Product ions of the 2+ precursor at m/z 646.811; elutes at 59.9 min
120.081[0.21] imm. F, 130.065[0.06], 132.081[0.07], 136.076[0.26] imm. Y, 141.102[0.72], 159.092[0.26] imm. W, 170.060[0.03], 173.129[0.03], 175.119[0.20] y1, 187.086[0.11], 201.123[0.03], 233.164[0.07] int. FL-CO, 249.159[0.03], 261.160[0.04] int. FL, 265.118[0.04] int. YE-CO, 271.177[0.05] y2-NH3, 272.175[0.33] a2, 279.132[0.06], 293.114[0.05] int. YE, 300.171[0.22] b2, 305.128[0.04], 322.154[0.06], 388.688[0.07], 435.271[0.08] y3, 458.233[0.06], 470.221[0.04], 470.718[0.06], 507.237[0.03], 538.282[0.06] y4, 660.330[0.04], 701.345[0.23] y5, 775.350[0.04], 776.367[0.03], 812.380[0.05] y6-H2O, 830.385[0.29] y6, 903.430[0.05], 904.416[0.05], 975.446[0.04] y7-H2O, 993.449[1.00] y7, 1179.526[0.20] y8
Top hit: IWYEYCFLR 99%
PTMs: none | Matched intensity: 68% | Bonds covered: 7 of 8 | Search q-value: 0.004

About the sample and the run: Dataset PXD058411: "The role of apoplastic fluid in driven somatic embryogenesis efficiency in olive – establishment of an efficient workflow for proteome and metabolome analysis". Origin (species): Olea europaea subsp. europaea. Experimental condition: strain: cultivar Galega vulgar, embryogenic line; material: conditioned culture medium (secretome). enzyme=trypsin. Spectra were acquired on Orbitrap Exploris 240.